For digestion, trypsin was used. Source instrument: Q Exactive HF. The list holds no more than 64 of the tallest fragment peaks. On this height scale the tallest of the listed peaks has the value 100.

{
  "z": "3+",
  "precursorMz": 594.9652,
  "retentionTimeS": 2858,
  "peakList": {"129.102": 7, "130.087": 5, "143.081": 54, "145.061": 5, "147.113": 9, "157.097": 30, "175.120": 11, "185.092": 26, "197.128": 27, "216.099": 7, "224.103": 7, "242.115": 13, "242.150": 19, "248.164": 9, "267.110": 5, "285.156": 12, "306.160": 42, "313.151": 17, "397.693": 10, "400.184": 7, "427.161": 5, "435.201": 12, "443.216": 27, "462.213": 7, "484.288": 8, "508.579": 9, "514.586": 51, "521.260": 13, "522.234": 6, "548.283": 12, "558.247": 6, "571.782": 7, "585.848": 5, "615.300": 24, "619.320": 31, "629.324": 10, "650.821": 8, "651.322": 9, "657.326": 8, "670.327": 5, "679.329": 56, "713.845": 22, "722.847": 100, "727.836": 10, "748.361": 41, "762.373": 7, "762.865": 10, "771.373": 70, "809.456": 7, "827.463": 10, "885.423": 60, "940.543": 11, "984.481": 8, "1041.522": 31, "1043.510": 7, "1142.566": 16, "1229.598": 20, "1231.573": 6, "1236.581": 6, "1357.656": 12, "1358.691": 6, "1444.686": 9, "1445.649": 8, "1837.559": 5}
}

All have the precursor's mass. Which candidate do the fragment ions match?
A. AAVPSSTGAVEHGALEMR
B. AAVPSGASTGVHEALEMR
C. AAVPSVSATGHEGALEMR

The answer is B.

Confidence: 0.99
Fragment ions: 175.120 [y1], 306.160 [y2], 435.201 [y3], 548.283 [y4], 619.320 [y5], 748.361 [y6], 885.423 [y7], 443.216 [y7^2+], 984.481 [y8], 1041.522 [y9], 521.260 [y9^2+], 1142.566 [y10], 571.782 [y10^2+], 1229.598 [y11], 615.300 [y11^2+], 650.821 [y12^2+], 1357.656 [y13], 679.329 [y13^2+], 1444.686 [y14], 722.847 [y14^2+], 771.373 [y15^2+], 514.586 [y15^3+], 143.081 [b2], 242.150 [b3], 670.327 [y13-18^2+], 713.845 [y14-18^2+], 762.373 [y15-18^2+], 762.865 [y15-17^2+], 129.102 [internal GV-28], 145.061 [internal SG], 157.097 [internal GV], 185.092 [internal PS], 197.128 [internal VP], 216.099 [internal SGA], 224.103 [internal PSG-18], 242.115 [internal PSG], 267.110 [internal HE], 313.151 [internal PSGA], 400.184 [internal PSGAS], 651.322 [y12^2+ isotope]